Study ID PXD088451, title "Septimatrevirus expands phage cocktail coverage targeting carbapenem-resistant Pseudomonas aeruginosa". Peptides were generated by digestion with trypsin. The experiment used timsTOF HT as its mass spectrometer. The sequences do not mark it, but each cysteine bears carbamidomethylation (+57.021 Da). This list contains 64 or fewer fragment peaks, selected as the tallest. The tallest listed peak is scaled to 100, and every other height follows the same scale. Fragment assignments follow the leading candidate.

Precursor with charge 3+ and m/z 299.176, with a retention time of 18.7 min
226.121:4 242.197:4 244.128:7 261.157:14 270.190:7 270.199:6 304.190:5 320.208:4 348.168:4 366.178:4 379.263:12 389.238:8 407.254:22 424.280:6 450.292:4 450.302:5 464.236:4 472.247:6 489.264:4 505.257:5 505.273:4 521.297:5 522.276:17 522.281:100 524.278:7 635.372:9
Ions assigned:
- y2 +NK, 261.157
- y4 +DI, 489.264
- b2 +RL, 270.190
- b3 +H, 407.254
- b4 +D, 522.276
- b5 +I, 635.372
- y2-NH3, 244.128
- y4-NH3, 472.247
- b3-H2O, 389.238
- b4-NH3, 505.257
- a2, 242.197
- a3, 379.263
- internal LHD, 366.178
Leading candidate: RLHDINK
Reliability: fairly confident, 95%
Mods: none | Molecular formula: C38H66N14O11 | Intensity explained: 43% | Bond coverage: 4 of 6 | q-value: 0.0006 | Precursor neutral mass: 894.506 Da | Residues the ladder does not order: R1-L2, N6-K7